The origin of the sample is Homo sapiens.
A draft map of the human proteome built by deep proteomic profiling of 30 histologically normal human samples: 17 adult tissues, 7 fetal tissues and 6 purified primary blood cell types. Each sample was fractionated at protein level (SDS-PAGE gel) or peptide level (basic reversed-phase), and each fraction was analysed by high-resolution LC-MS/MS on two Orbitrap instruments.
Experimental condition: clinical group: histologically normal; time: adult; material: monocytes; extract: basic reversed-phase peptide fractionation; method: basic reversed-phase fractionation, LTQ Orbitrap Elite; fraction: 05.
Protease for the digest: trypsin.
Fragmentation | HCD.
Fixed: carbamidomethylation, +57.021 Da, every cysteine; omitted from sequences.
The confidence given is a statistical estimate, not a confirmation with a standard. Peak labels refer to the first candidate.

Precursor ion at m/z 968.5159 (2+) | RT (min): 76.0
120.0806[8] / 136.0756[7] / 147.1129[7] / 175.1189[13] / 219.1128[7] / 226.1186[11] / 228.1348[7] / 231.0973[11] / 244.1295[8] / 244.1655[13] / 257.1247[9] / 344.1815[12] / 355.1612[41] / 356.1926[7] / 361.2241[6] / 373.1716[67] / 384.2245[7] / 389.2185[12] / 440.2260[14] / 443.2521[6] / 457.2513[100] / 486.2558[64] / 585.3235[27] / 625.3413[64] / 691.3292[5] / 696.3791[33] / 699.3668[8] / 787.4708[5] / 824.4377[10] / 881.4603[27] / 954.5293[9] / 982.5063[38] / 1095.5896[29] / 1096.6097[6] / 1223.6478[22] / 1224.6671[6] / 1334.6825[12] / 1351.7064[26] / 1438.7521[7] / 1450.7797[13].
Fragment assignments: y1 at 175.1189, y4 at 457.2513, y6 at 625.3413, y7 at 696.3791, y8 at 824.4377, y9 at 881.4603, y10 at 982.5063, y11 at 1095.5896, y12 at 1223.6478, y13 at 1351.7064, y14 at 1450.7797, b2 at 244.1295, b3 at 373.1716, b4 at 486.2558, b5 at 585.3235, b8 at 954.5293, y4-NH3 at 440.2260, y13-NH3 at 1334.6825, b2-H2O at 226.1186, b3-H2O at 355.1612, internal VQ at 228.1348, internal TE at 231.0973, internal QQ at 257.1247, internal TEL at 344.1815, internal VQQ at 356.1926, internal TELV at 443.2521
Rank 1: (carb)-VTELVQQLTGQAPAPGQR
Posterior probability: 0.99
Modified residues: carbamylation on the N-terminus | Share of listed intensity explained: 87% | Protein: Ubiquitin-like modifier-activating enzyme 7 (UBA7, P41226) | Protein's organism: Homo sapiens